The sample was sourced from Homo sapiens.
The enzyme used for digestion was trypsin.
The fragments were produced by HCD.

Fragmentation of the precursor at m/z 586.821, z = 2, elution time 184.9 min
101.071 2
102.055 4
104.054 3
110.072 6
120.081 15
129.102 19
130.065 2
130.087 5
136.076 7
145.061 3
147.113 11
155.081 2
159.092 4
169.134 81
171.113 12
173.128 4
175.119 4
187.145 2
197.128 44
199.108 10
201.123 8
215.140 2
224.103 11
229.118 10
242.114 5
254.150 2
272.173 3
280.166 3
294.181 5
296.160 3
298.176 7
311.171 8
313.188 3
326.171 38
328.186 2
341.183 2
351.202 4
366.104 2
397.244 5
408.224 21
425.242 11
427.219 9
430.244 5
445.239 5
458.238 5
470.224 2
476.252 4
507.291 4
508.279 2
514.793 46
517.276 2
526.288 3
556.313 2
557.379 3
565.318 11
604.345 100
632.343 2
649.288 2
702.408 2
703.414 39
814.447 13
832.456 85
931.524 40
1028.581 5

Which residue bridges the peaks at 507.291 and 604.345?
Gap of 97.054 observed, consistent with residue mass 97.053 for proline (P).

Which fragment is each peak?
- 147.113: y1 +K
- 294.181: y2 +F
- 351.202: y3 +G
- 408.224: y4 +G
- 507.291: y5 +V
- 254.150: y5^2
- 604.345: y6 +P
- 703.414: y7 +V
- 832.456: y8 +E
- 931.524: y9 +V
- 1028.581: y10 +P
- 514.793: y10^2
- 145.061: b1 +(+43.01)-T
- 242.114: b2 +P
- 341.183: b3 +V
- 470.224: b4 +E
- 129.102: y1-H2O
- 130.087: y1-NH3
- 814.447: y8-H2O
- 224.103: b2-H2O
- 313.188: a3
- 169.134: internal-PV-CO
- 197.128: internal-PV
- 201.123: internal-VE-CO
- 229.118: internal-VE
- 311.171: internal-PVGG
- 326.171: internal-PVE
- 328.186: internal-VEV
- 425.242: internal-PVEV
- 458.238: internal-PVGGF
- 102.055: E immonium
- 120.081: F immonium

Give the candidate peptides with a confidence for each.
(+43.01)-TPVEVPVGGFK
Probability: 99%
Other candidates: n/a

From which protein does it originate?
Plectin (PLEC, Q15149), residues 3374 to 3384.

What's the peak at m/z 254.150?
The ion y5^2 gives the peak at m/z 254.150; it corresponds to the last 5 residues (VGGFK), charge 2+.

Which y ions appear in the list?
y1, y2, y3, y4, y5, y6, y7, y8, y9 and y10.

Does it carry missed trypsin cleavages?
None present.